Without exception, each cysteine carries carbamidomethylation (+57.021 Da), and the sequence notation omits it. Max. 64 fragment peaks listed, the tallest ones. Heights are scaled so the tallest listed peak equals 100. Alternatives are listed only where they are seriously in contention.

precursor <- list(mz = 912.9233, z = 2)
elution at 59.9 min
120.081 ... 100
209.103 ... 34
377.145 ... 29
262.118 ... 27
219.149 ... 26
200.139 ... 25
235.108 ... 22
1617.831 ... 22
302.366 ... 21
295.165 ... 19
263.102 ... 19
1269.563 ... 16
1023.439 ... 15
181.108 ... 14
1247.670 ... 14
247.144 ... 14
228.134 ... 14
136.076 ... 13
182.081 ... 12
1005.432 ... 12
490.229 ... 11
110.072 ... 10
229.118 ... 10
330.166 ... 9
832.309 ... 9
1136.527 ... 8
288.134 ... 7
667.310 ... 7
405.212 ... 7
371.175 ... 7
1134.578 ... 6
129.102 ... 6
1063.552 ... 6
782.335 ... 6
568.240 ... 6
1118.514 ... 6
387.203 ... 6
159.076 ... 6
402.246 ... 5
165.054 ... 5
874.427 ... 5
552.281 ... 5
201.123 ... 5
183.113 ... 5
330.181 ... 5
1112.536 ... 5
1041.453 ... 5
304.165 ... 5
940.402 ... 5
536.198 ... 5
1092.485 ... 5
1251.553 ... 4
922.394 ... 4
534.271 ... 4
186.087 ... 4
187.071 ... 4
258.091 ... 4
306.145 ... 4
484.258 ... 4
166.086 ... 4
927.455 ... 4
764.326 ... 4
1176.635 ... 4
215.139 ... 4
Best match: VFGTFDDGTTIDFNIY
Confidence: secure
Also possible: none
PTMs: none
Molecular formula: C85H117N17O28
Precursor mass error: +3.6 ppm
Backbone bonds with an ion: 11 of 15
From protein: VirK protein (C3928_04335, A0A0C9PG21)
Protein positions: 61-76
Taxon: Legionella pneumophila
Measured neutral mass: 1823.832 Da
Fragment annotation:
  120.08 imm F
  136.08 imm Y
  182.08 y1
  219.15 a2
  247.14 b2
  288.13 internal-FGT-18
  295.17 y2
  304.17 b3
  306.15 internal-FGT
  330.17 internal-TID
  377.15 internal-DFN
  387.20 b4-18
  405.21 b4
  490.23 internal-IDFN
  534.27 b5-18
  552.28 b5
  667.31 b6
  764.33 b7-18
  782.34 b7
  922.39 b9-18
  940.40 b9
  1023.44 b10-18
  1041.45 b10
  1136.53 b11-18
  1251.55 b12-18
  1269.56 b12

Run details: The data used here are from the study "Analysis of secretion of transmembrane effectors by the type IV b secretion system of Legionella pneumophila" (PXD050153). Sample from Legionella pneumophila. The study asks how transmembrane-domain effectors of Legionella pneumophila are secreted by the type IVb (Dot/Icm) secretion system. Bacterial crude membranes were separated on a sucrose density gradient into 12 fractions, and fractions were analysed by in-gel digestion and LC-MS/MS to profile effector localisation. Some inner membrane samples were urea-extracted before analysis. The proteins had been digested by trypsin. Precursors were fragmented using HCD; instrument: Q Exactive.